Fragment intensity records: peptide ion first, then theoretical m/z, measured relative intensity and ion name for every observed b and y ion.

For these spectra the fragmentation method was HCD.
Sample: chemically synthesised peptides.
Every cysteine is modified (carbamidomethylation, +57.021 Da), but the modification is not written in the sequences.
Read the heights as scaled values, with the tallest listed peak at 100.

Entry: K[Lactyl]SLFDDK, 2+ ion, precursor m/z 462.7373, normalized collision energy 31
  262.140/100 y2
  724.351/87 y6
  147.113/71 y1
  637.319/69 y5
  524.235/49 y4
  288.155/38 b2
  377.167/31 y3
  401.239/25 b3
  778.362/9 b6
  332.171/4 b5²⁺
  548.308/2 b4
  319.163/2 y5²⁺

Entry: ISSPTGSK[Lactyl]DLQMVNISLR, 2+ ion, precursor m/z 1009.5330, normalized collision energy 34
  1188.641/100 y10
  832.471/82 y7
  960.530/76 y8
  602.362/73 y5
  1073.614/73 y9
  1532.810/68 y13
  375.235/59 y3
  701.430/51 y6
  865.959/49 y15²⁺
  1388.757/45 y11
  1475.789/33 y12
  175.119/32 y1
  1633.858/28 y14
  488.319/21 y4
  1730.911/17 y15
  288.203/11 y2
  909.475/7 y16²⁺
  288.155/7 b3
  201.123/7 b2
  543.277/6 b6
  1643.831/4 b15
  630.309/4 b7
  830.425/3 b8
  945.452/3 b9
  817.433/2 y14²⁺
  1904.975/2 y17
  385.208/2 b4
  694.882/2 y11²⁺

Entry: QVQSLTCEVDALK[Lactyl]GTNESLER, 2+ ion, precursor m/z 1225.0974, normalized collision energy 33
  905.432/100 y8
  1105.548/74 y9
  175.119/42 y1
  1404.697/40 y12
  1289.670/30 y11
  504.278/25 y4
  1218.632/25 y10
  848.411/14 y7
  633.320/13 y5
  304.162/13 y2
  747.363/12 y6
  1632.807/11 y14

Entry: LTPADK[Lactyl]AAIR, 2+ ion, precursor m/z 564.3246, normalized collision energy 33
  457.259/100 y8²⁺
  913.510/55 y8
  816.457/34 y7
  745.420/33 y6
  630.393/14 y5
  175.119/10 y1
  430.277/10 y4
  215.139/9 b2
  359.240/5 y3
  507.783/3 y9²⁺
  288.203/2 y2
  408.732/1 y7²⁺
  1014.558/1 y9
  315.700/1 y5²⁺
  373.214/1 y6²⁺

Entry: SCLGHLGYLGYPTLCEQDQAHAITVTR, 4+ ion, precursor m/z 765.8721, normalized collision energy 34
  175.119/100 y1
  862.402/32 b23³⁺
  766.882/18 b14²⁺
  1058.509/16 b10
  660.404/15 y6
  764.862/14 y13²⁺
  476.283/12 y4
  797.463/12 y7
  920.455/12 y16²⁺
  871.928/9 y15²⁺
  888.403/9 b8
  1221.572/8 b11
  821.404/8 y14²⁺
  589.367/8 y5
  1111.585/8 y10
  710.340/7 b13²⁺
  613.972/7 y16³⁺
  276.167/7 y2
  555.234/6 b5
  868.500/6 y8
  725.340/6 b7
  996.559/6 y9
  1239.644/6 y11
  1419.673/5 b13
  1001.487/5 b9
  375.235/5 y3
  1368.687/4 y12
  684.847/2 y12²⁺

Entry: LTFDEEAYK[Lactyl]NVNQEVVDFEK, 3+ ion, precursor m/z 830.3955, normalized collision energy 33
  1107.516/100 b18²⁺
  1107.532/100 y9
  147.113/97 y1
  637.319/79 y5
  538.251/76 y4
  736.388/73 y6
  423.224/64 y3
  215.139/58 b2
  865.430/46 y7
  1320.643/44 y11
  806.357/36 b7
  993.489/33 y8
  276.155/28 y2
  969.420/27 b8

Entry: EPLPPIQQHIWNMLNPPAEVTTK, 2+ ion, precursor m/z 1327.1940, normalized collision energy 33
  842.462/100 y8
  1157.604/18 y20²⁺
  745.409/12 y7
  349.208/10 y3
  448.277/10 y4
  956.505/8 y9
  437.239/5 b4
  1153.636/5 b10
  248.160/4 y2
  1500.752/4 y13
  903.493/4 b8
  1069.589/4 y10
  648.356/4 y6
  775.435/4 b7
  147.113/4 y1
  227.103/4 b2
  1040.552/3 b9
  1811.926/3 b15
  1200.629/3 y11
  1339.716/3 b11
  1453.759/3 b12